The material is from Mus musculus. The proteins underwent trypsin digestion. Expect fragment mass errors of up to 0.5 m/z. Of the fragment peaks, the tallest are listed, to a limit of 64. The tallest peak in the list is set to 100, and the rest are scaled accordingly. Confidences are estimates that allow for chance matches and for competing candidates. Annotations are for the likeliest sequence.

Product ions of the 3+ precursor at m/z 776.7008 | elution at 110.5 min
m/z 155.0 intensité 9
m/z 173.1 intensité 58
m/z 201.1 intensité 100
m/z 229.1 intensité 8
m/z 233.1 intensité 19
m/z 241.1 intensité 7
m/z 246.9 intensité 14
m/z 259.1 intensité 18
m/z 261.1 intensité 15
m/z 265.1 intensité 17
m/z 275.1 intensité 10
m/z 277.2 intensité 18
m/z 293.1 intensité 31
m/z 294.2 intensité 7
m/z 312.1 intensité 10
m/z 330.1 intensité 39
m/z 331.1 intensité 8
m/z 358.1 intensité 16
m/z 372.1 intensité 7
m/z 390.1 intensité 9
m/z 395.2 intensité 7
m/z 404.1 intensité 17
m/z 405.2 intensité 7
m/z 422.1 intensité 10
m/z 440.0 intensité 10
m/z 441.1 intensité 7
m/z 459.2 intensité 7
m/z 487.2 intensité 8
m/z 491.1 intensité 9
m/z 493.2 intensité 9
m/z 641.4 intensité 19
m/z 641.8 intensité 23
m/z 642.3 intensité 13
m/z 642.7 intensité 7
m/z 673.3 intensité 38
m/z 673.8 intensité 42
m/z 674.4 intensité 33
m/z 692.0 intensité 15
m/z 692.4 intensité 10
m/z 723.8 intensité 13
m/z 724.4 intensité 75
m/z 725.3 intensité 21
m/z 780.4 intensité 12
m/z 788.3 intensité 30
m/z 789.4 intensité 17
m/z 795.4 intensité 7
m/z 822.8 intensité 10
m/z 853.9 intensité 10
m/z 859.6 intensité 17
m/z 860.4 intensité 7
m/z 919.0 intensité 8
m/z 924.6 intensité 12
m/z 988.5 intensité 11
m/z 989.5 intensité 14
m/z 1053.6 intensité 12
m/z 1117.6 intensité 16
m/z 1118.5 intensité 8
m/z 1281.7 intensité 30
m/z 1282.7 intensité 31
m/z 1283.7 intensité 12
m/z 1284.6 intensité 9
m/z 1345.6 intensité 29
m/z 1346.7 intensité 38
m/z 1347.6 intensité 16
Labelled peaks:
788.3,y7
395.2,y7^2+
859.6,y8
988.5,y9
1117.6,y10
1345.6,y12
673.8,y12^2+
723.8,y13^2+
780.4,y14^2+
853.9,y15^2+
201.1,b2
330.1,b3
493.2,b4
229.1,y2-17
312.1,b3-18
173.1,a2
789.4,y7 isotope
860.4,y8 isotope
1118.5,y10 isotope
Rank 1: AEEYEFLTPMEEAPKGM(ox)LAR
Confidence: almost certain
Other contenders: nothing close
Modified residues: oxidation on M17
Mass error: -0.3 ppm
Intensity explained: 38%
Bond coverage: 11 of 19
Taxon: Mus musculus
Order not shown by the fragments: A1-E2, P9-M10, P14-R20